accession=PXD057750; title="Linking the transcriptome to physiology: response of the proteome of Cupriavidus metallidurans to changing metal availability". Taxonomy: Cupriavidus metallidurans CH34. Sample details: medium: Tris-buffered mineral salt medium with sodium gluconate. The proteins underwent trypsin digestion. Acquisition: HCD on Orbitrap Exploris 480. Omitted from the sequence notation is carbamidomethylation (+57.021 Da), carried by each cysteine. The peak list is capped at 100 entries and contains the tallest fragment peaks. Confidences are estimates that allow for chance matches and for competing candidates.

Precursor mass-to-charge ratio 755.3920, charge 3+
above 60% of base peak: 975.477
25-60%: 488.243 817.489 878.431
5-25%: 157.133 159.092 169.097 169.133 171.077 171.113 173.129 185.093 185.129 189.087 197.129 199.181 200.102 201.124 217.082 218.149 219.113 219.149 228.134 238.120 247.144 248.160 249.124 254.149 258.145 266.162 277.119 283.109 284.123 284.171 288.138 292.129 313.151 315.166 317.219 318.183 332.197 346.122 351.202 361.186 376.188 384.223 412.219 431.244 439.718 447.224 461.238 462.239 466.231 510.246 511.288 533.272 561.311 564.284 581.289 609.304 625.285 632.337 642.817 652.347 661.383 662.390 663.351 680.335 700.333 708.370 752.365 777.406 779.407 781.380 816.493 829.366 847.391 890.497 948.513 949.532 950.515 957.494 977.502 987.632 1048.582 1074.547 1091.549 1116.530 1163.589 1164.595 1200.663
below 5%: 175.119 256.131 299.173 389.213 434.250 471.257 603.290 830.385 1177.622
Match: VAFAGYAVPSAGVVPPGVDYAEK
P(correct): 0.99
Modifications: none
Formula: C106H158N24O31
Monoisotopic mass: 2263.1525 Da
Matched intensity: 40%
Bond coverage: 13 of 22
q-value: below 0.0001
Protein: Glutathione-binding protein GsiB (dppA1b, Q1LNI5)
Residues: 305-327
Neutral mass: 2263.154 Da
Assignments: 510.246 = y(4); 625.285 = y(5); 313.151 = y(5)(2+); 781.380 = y(7); 878.431 = y(8); 439.718 = y(8)(2+); 975.477 = y(9); 488.243 = y(9)(2+); 1074.547 = y(10); 171.113 = b(2); 318.183 = b(3); 389.213 = b(4); 609.304 = b(6); 680.335 = b(7); 779.407 = b(8); 1091.549 = b(12); 258.145 = y(2)-18; 642.817 = y(13)-17(2+); 652.347 = a(7); 228.134 = internal-AGV; 238.120 = internal-PSA-18; 254.149 = internal-PGV; 256.131 = internal-PSA; 292.129 = internal-AGY; 315.166 = internal-SAGV; 351.202 = internal-VPPG; 412.219 = internal-PSAGV; 466.231 = internal-PPGVD; 511.288 = internal-PSAGVV